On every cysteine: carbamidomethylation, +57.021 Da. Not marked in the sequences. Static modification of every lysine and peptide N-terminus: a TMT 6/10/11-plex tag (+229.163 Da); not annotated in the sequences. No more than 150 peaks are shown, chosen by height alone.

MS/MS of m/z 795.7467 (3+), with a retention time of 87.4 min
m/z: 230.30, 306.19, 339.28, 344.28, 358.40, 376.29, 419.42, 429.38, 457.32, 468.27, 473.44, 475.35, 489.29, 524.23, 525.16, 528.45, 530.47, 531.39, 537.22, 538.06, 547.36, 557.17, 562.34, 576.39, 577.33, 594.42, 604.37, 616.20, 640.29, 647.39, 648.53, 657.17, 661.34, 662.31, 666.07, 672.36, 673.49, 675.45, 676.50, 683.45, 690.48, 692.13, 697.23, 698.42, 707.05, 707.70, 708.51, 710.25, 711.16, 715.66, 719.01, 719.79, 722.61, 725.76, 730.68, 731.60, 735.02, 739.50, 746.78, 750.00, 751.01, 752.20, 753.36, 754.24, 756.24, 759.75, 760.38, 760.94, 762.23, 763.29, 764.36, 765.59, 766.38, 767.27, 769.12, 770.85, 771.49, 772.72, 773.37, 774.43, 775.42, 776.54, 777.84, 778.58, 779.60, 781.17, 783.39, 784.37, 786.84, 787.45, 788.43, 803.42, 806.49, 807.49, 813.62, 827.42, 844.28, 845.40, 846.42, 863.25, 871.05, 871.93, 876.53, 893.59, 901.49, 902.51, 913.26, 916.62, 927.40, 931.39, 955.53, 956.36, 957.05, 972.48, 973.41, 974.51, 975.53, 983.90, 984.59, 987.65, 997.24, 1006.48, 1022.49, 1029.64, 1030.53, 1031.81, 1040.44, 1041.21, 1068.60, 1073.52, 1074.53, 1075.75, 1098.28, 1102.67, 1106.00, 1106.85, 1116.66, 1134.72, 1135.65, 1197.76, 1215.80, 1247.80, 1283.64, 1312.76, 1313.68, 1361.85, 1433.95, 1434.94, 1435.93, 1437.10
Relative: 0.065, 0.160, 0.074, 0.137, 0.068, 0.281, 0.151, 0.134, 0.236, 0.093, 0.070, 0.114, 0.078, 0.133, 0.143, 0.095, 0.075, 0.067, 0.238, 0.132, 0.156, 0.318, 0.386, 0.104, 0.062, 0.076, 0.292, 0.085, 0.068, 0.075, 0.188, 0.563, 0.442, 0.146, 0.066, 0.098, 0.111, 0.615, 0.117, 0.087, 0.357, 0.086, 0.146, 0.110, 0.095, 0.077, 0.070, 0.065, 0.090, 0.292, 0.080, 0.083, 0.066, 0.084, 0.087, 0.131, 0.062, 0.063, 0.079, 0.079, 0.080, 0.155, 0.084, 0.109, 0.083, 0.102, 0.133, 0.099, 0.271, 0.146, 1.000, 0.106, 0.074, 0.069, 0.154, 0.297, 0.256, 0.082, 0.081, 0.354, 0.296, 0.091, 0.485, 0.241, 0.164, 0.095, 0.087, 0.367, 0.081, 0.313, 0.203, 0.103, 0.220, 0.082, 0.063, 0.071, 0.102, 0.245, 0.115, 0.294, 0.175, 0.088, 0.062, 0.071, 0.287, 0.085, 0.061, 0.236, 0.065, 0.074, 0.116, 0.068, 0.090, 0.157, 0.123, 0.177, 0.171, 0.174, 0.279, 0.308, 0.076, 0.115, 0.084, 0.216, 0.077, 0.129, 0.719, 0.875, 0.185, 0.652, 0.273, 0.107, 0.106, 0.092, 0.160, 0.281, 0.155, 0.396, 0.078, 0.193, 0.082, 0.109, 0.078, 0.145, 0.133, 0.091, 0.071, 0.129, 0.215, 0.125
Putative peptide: QEEVEQTPLQEALNQLMR
Probability: 0.99
Mods: only the fixed ones | Calculated monoisotopic mass: 2384.2209 Da | Mass error: -1.1 ppm | Cleavages seen: 13 of 17 | From protein: Bromodomain-containing protein 7 (Brd7, O88665) | Position in protein: 128-145 | Observed mass: 2384.218 Da | Order not shown by the fragments: Q1-E3, V4-E5, P8-L9
Peak annotations: 306.19 y2, 419.42 y3, 547.36 y4, 616.20 b3, 657.17 y11^2, 661.34 y5, 662.31 y5 13C, 707.70 y12^2, 770.85 b11^2, 774.43 y6, 806.49 b12^2, 844.28 b5, 845.40 y7, 846.42 y7 13C, 863.25 b13^2, 876.53 y15-18^2, 972.48 b6, 973.41 b6 13C, 974.51 y8, 1040.44 b16^2, 1073.52 b7, 1074.53 b7 13C, 1102.67 y9, 1106.00 b17^2, 1283.64 b9, 1312.76 y11, 1313.68 y11 13C

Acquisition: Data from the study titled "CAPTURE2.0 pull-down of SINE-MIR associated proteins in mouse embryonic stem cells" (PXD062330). The analysed material came from Mus musculus. The peptides result from digestion with trypsin. Run on Orbitrap Eclipse, fragmented with CID. Low-resolution MS/MS; allow 0.5 m/z on fragment masses.